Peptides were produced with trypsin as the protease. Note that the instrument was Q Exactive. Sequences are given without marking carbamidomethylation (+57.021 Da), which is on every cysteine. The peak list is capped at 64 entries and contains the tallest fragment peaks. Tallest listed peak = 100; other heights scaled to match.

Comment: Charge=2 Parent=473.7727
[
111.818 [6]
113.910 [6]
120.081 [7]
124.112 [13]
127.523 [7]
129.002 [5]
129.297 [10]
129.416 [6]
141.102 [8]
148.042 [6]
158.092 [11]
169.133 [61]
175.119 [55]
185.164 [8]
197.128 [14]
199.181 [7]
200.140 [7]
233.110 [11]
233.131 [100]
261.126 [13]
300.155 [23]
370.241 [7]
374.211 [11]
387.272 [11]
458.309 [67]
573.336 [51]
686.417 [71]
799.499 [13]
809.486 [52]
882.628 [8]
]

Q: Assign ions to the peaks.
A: y1 175.119, y3 387.272, y4 458.309, y5 573.336, y6 686.417, y7 799.499, b2 261.126, b3 374.211, y1-NH3 158.092, y3-NH3 370.241, b2-CH4SO 197.128, a2 233.131, int(LDA) 300.155

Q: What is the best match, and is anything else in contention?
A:
  M(+15.99)LLDALVR: 99%

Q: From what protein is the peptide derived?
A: Succinate dehydrogenase iron-sulfur subunit (L490_3451, A0ABR4RIG5), residues 37 to 44.